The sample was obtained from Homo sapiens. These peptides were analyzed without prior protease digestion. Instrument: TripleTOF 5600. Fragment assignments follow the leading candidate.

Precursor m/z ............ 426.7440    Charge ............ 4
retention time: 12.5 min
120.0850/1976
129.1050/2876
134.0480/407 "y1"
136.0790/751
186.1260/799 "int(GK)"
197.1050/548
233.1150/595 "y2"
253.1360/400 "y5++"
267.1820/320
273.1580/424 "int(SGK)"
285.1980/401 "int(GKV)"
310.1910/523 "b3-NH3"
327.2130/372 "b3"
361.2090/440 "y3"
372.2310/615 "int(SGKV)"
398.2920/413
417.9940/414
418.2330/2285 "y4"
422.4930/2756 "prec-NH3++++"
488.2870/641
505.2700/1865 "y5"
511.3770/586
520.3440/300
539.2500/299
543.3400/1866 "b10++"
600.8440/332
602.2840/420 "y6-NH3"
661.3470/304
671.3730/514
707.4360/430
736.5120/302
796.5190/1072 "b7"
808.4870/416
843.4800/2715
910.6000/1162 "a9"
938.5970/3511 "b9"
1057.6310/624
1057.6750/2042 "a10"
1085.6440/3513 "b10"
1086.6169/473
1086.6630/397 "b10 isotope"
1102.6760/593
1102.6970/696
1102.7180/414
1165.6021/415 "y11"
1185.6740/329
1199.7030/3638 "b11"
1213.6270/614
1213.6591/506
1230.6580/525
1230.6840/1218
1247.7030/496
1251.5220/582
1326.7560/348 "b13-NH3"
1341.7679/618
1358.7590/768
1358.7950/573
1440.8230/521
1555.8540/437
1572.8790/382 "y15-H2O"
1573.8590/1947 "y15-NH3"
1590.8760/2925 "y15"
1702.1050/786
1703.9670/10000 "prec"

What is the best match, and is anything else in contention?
{"IGRLVTRAAFNSGKVD": 0.99}

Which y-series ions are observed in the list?
y1, y2, y3, y4, y5, y11 and y15.